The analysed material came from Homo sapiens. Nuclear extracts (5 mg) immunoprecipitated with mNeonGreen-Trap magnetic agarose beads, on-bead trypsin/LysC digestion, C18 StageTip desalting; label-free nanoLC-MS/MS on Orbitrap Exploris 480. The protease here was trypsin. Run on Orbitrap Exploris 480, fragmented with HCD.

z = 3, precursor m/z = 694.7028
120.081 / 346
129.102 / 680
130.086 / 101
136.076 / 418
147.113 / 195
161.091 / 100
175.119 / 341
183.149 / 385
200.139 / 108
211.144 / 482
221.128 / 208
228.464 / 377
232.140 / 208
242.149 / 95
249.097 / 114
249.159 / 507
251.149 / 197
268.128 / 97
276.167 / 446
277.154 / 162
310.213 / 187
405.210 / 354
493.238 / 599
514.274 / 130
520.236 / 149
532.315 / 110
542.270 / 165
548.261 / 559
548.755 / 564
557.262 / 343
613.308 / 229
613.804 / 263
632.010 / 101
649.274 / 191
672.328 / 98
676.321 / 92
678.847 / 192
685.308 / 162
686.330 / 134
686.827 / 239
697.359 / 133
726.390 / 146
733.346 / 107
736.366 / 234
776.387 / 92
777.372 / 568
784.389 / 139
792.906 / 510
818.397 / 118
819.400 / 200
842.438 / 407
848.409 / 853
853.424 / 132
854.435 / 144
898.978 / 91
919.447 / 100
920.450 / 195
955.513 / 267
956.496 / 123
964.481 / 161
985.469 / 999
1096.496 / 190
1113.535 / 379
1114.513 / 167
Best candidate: TSPLVLDSNTVTQGHTAGRK (high)
Calculated mass: 2081.0865 Da
Error: +0.0 ppm
Matched intensity: 21%
Backbone bonds with an ion: 9 of 19
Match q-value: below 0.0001
Protein match: Transmembrane protein 131 (TMEM131, Q92545)
Residues: 1260-1279
Protein's organism: Homo sapiens
Precursor neutral mass: 2081.087 Da
What each peak is: {"y1-H2O": 129.102, "y15²⁺": 792.906, "y16²⁺": 842.438, "y9": 955.513, "y14²⁺": 736.366, "y1": 147.113, "y13²⁺": 678.847, "b7": 726.390, "y15-NH3²⁺": 784.389, "b17-NH3²⁺": 853.424, "y5": 532.315, "y18³⁺": 632.010, "y1-NH3": 130.086, "a2": 161.091, "b3-H2O": 268.128, "y17²⁺": 898.978}